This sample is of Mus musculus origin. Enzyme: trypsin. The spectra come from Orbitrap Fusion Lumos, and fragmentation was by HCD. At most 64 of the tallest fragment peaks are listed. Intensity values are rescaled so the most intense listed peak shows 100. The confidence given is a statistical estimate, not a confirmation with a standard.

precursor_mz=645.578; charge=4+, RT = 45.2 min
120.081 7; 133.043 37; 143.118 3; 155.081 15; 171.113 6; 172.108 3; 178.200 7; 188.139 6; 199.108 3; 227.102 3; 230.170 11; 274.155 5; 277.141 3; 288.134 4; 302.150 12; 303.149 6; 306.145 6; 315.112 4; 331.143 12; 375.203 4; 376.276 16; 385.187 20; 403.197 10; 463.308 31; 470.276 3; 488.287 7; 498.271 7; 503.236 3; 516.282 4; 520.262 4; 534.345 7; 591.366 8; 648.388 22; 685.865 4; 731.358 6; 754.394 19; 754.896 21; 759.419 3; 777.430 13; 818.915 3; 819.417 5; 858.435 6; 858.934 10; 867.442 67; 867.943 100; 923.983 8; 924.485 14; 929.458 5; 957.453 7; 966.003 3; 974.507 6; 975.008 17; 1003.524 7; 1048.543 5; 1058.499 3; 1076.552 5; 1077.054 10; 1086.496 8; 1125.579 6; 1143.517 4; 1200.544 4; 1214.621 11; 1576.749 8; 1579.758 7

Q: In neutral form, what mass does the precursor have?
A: 2578.283 Da, from (m/z − 1.00728) × 4.

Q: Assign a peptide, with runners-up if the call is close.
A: LGC[Carbamidomethyl]PGFTLPEHRPNPEEGGASK[TMT6plex] 99%

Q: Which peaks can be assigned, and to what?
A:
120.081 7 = immonium F; 133.043 37 = immonium C(cam); 143.118 3 = a2; 155.081 15 = internal-PG; 171.113 6 = b2; 172.108 3 = n/a; 178.200 7 = n/a; 188.139 6 = n/a; 199.108 3 = internal-PE-CO; 227.102 3 = internal-PE; 230.170 11 = intact tag; 274.155 5 = n/a; 277.141 3 = n/a; 288.134 4 = internal-GFT-H2O; 302.150 12 = internal-PGF; 303.149 6 = a3; 306.145 6 = internal-GFT; 315.112 4 = internal-GC[Carbamidomethyl]P; 331.143 12 = b3; 375.203 4 = n/a; 376.276 16 = y1; 385.187 20 = n/a; 403.197 10 = internal-PGFT; 463.308 31 = y2; 470.276 3 = n/a; 488.287 7 = n/a; 498.271 7 = n/a; 503.236 3 = n/a; 516.282 4 = internal-PGFTL; 520.262 4 = internal-PEHR; 534.345 7 = y3; 591.366 8 = y4; 648.388 22 = y5; 685.865 4 = y11^2; 731.358 6 = internal-PEHRPN; 754.394 19 = y12^2; 754.896 21 = y12^2+i; 759.419 3 = y6-H2O; 777.430 13 = y6; 818.915 3 = y13^2; 819.417 5 = y13^2+i; 858.435 6 = y14-H2O^2; 858.934 10 = y14-NH3^2; 867.442 67 = y14^2; 867.943 100 = y14^2+i; 923.983 8 = y15^2; 924.485 14 = y15^2+i; 929.458 5 = n/a; 957.453 7 = b17-H2O^2; 966.003 3 = y16-NH3^2; 974.507 6 = y16^2; 975.008 17 = n/a; 1003.524 7 = y8; 1048.543 5 = n/a; 1058.499 3 = n/a; 1076.552 5 = y18^2; 1077.054 10 = y18^2+i; 1086.496 8 = n/a; 1125.579 6 = n/a; 1143.517 4 = n/a; 1200.544 4 = n/a; 1214.621 11 = y10; 1576.749 8 = n/a; 1579.758 7 = n/a

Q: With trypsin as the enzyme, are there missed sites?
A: Count: 0.

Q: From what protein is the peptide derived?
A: Glutamate--cysteine ligase catalytic subunit (Gclc, P97494), residues 150 to 171.

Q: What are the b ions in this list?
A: b2 and b3.

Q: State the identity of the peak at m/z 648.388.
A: m/z 648.388 is y5: the last 5 residues (GGASK), charge 1+.